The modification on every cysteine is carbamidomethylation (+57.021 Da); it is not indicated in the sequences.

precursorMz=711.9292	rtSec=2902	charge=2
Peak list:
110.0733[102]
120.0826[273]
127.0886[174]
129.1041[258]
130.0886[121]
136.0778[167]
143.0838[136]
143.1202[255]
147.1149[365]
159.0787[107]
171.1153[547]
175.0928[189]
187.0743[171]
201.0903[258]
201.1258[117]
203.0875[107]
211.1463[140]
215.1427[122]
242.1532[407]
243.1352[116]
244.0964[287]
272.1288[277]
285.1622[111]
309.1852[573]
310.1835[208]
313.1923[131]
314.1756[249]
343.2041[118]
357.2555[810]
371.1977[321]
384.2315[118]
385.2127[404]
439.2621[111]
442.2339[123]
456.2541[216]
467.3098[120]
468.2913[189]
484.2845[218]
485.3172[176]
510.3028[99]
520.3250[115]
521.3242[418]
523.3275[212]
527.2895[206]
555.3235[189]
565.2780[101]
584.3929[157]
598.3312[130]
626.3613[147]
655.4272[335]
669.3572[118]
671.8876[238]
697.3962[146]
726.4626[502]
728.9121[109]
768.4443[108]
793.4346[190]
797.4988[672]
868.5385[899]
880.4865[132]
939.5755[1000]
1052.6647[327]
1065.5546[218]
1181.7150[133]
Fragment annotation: 147.1149 = y1 +K | 357.2555 = y3 +PI | 485.3172 = y4 +Q | 655.4272 = y6 +AV | 726.4626 = y7 +A | 797.4988 = y8 +A | 868.5385 = y9 +A | 939.5755 = y10 +A | 1052.6647 = y11 +L | 1181.7150 = y12 +E | 171.1153 = b2 +VA | 242.1532 = b3 +A | 371.1977 = b4 +E | 484.2845 = b5 +L | 555.3235 = b6 +A | 626.3613 = b7 +A | 697.3962 = b8 +A | 768.4443 = b9 +A | 129.1041 = y1-H2O | 130.0886 = y1-NH3 | 468.2913 = y4-NH3 | 143.1202 = a2 | 343.2041 = a4 | 143.0838 = int(AA) | 201.0903 = int(AE) | 211.1463 = int(PI) | 272.1288 = int(AAE) | 285.1622 = int(AAAA) | 313.1923 = int(AAAV) | 314.1756 = int(AEL) | 385.2127 = int(AAEL)
Top candidate: VAAELAAAAAVQPIK
Probability correct: 0.99
Mods: none
Precursor error: +13.8 ppm
Cleavages seen: 11 of 14
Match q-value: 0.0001
Precursor neutral mass: 1421.844 Da
Order taken from the database: V1-A2, A10-V11, P13-I14

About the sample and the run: Experimental condition: material: bacterial cells; medium: meat simulation medium; time: exponential growth phase. The enzyme used for digestion was trypsin. Note that the data were acquired on Q Exactive HF-X with HCD fragmentation.